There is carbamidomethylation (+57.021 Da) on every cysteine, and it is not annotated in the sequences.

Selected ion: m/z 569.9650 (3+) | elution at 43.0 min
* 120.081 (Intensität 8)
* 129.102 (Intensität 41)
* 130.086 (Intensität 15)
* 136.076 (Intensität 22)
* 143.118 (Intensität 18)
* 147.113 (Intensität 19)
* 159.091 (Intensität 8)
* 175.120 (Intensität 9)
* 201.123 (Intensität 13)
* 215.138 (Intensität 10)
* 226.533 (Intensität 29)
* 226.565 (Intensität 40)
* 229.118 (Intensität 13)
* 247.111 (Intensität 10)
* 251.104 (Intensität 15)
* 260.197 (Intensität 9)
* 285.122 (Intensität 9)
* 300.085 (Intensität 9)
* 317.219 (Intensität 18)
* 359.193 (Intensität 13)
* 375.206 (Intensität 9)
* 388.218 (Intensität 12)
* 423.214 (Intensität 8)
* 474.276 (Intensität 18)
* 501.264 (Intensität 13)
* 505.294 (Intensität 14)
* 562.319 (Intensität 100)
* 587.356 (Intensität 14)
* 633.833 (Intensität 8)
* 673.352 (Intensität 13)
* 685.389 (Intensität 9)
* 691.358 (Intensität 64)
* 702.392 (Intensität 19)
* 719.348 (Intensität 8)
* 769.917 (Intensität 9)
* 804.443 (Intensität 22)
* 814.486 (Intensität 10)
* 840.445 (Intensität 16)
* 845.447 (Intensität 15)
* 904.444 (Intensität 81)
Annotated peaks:
y6	562.319
b8	904.444
y7	691.358
y1-H2O	129.102
y8	804.443
y1	147.113
b6	702.392
b4	474.276
y3	317.219
b8-CH4SO	840.445
y1-NH3	130.086
b5	587.356
y5	505.294
internal STGL	359.193
internal ID	229.118
y7-H2O	673.352
y4-NH3²⁺	201.123
internal VM[Oxidation]	247.111
b3	375.206
y2	260.197
Peptide matches:
1) KVM[Oxidation]VIDSDLEGSTGLK (prob. 0.99)
Modified residues: oxidation on M3 | Chemical formula: C72H126N18O27S | Mass error: -1.7 ppm | Intensity explained: 66% | Residues the ladder does not order: K1-M3, S7-D8, S12-T13

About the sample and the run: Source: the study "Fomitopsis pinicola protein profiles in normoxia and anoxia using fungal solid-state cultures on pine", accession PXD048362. The origin of the sample is Fomitopsis pinicola. Proteins were cut into peptides with trypsin. Instrument used: Orbitrap Exploris 480.